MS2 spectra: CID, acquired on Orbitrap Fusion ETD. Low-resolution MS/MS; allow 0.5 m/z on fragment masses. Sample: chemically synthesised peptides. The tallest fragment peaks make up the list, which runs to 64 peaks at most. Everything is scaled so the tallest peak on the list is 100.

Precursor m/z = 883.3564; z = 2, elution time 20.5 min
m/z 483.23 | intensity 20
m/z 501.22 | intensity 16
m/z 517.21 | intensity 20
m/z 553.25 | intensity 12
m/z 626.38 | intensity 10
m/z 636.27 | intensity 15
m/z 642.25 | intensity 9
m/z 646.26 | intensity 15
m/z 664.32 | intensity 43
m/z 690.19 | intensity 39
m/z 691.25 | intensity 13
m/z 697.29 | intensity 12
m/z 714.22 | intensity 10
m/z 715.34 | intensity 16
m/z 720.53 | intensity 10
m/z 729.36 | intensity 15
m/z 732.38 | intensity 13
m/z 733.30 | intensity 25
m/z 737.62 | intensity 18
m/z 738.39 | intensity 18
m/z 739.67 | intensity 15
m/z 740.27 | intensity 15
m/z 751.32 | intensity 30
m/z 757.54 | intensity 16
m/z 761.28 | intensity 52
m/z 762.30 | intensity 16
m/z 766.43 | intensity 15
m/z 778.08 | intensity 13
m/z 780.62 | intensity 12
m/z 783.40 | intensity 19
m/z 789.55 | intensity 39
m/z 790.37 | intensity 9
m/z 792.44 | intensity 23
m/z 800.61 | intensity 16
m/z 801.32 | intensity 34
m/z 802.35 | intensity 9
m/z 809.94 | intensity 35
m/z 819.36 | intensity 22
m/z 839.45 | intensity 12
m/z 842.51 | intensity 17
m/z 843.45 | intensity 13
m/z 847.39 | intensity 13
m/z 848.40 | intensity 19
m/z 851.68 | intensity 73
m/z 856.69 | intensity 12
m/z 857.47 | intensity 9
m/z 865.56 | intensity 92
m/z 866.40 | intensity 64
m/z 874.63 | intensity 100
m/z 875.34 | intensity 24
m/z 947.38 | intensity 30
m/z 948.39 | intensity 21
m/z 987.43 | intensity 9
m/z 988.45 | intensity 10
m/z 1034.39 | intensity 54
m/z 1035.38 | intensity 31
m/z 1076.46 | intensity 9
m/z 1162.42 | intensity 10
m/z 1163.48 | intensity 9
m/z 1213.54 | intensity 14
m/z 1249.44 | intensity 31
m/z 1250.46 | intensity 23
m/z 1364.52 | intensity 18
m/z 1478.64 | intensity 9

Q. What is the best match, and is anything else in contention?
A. TSVNDSQSWAHNM[+15.9949]GSE
Conf.: 99%
Runners-up: none

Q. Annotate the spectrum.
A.
  517.21 b5
  553.25 y5
  664.32 b12^2
  690.19 y6
  691.25 y6 13C
  714.22 b7-18
  715.34 b7-17
  732.38 b7
  761.28 y7
  762.30 y7 13C
  766.43 b14^2
  789.55 y14^2
  801.32 b8-18
  809.94 b15^2
  819.36 b8
  874.63 precursor-18^2
  947.38 y8
  948.39 y8 13C
  987.43 b9-18
  988.45 b9-17
  1034.39 y9
  1035.38 y9 13C
  1076.46 b10
  1162.42 y10
  1163.48 y10 13C
  1213.54 b11
  1249.44 y11
  1250.46 y11 13C
  1364.52 y12
  1478.64 y13